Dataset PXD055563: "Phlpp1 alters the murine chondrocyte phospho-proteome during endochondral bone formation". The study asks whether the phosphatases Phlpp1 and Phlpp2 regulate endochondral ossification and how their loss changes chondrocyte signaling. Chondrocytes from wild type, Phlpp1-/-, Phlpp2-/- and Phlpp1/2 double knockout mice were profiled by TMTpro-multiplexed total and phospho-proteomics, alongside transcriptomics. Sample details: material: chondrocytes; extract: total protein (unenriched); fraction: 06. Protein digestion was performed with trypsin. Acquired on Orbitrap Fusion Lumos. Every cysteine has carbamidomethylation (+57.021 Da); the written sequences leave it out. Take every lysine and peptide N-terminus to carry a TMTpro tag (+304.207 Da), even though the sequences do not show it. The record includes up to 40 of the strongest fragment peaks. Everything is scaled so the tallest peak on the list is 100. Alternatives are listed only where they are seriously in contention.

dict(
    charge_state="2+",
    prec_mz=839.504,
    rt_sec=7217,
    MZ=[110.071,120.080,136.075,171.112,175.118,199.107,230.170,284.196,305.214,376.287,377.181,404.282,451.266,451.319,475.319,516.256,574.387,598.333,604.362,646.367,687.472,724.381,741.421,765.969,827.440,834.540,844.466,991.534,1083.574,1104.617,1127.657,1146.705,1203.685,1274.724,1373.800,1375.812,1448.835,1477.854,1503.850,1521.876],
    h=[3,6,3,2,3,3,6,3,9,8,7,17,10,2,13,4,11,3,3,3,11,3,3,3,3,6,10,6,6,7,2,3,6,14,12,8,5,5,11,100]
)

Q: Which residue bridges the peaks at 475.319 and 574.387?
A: Taking the difference yields 99.068, in agreement with valine (V), residue mass 99.068.

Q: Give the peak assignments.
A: 377.18 y4, 646.37 y6, 844.47 y8, 991.53 y9, 1104.62 y10, 1203.69 y11, 1274.72 y12, 404.28 b1, 475.32 b2, 574.39 b3, 687.47 b4, 834.54 b5, 516.26 y5-NH3, 827.44 y8-NH3, 376.29 a1, 284.20 AVL internal, 120.08 immonium F, 305.21 whole tag

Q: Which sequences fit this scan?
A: VAVLFPTLRPGGF, 99%

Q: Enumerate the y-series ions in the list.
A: y4, y6, y8, y9, y10, y11 and y12.

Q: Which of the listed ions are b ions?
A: b1, b2, b3, b4 and b5.